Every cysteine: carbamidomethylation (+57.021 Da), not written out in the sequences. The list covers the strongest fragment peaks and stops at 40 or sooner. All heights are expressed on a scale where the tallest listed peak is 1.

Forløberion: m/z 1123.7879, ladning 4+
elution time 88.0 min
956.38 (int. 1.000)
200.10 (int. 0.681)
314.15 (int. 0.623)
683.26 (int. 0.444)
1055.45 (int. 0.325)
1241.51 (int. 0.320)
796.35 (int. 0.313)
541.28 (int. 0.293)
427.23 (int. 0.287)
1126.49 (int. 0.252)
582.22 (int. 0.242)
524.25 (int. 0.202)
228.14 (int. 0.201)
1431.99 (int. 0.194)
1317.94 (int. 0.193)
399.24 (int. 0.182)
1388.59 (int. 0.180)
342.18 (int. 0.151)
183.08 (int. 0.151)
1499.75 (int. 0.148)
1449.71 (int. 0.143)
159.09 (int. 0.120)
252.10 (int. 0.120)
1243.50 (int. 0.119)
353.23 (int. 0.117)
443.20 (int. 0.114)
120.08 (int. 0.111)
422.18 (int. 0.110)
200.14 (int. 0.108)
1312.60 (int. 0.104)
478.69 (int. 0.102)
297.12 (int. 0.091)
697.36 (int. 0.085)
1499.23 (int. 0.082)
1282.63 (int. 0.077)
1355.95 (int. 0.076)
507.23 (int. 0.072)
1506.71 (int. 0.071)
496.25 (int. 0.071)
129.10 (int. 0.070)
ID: AQNLNPMVDVKVDTEDIEKKPESFFTQFDAVCLTCCSR
Assignment confidence: high
Calculated monoisotopic mass: 4491.0855 Da
Error: +8.2 ppm
Matched intensity: 80%
Bonds covered: 13 of 37
Protein match: SUMO-activating enzyme subunit 1 (SAE1, Q9UBE0)
Assigned peaks:
956.38 (int. 1.000) (y7)
200.10 (int. 0.681) (b2)
314.15 (int. 0.623) (b3)
683.26 (int. 0.444) (y5)
1055.45 (int. 0.325) (y8)
1241.51 (int. 0.320) (y10)
796.35 (int. 0.313) (y6)
541.28 (int. 0.293) (b5)
427.23 (int. 0.287) (b4)
1126.49 (int. 0.252) (y9)
582.22 (int. 0.242) (y4)
524.25 (int. 0.202) (b5-NH3)
228.14 (int. 0.201) (NL internal)
1431.99 (int. 0.194) (none)
1317.94 (int. 0.193) (y33+++)
399.24 (int. 0.182) (a4)
1388.59 (int. 0.180) (y11)
342.18 (int. 0.151) (NLN internal)
183.08 (int. 0.151) (b2-NH3)
1499.75 (int. 0.148) (none)
1449.71 (int. 0.143) (none)
159.09 (int. 0.120) (none)
252.10 (int. 0.120) (none)
1243.50 (int. 0.119) (none)
353.23 (int. 0.117) (none)
443.20 (int. 0.114) (PMVD internal)
120.08 (int. 0.111) (immonium F)
422.18 (int. 0.110) (y3)
200.14 (int. 0.108) (NL-CO internal)
1312.60 (int. 0.104) (none)
478.69 (int. 0.102) (y7++)
297.12 (int. 0.091) (b3-NH3)
697.36 (int. 0.085) (none)
1499.23 (int. 0.082) (none)
1282.63 (int. 0.077) (none)
1355.95 (int. 0.076) (none)
507.23 (int. 0.072) (none)
1506.71 (int. 0.071) (none)
496.25 (int. 0.071) (none)
129.10 (int. 0.070) (none)

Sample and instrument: The sample material stems from Homo sapiens. Sample conditions: extract: whole proteome; method: triplex SILAC (light/medium/heavy), basic reversed-phase fractionation, Q Exactive; silac mix: light DMSO, medium lenalidomide 1 uM, heavy lenalidomide 10 uM; fraction: 17. Proteolytic enzyme: trypsin. Peptides were fragmented with HCD.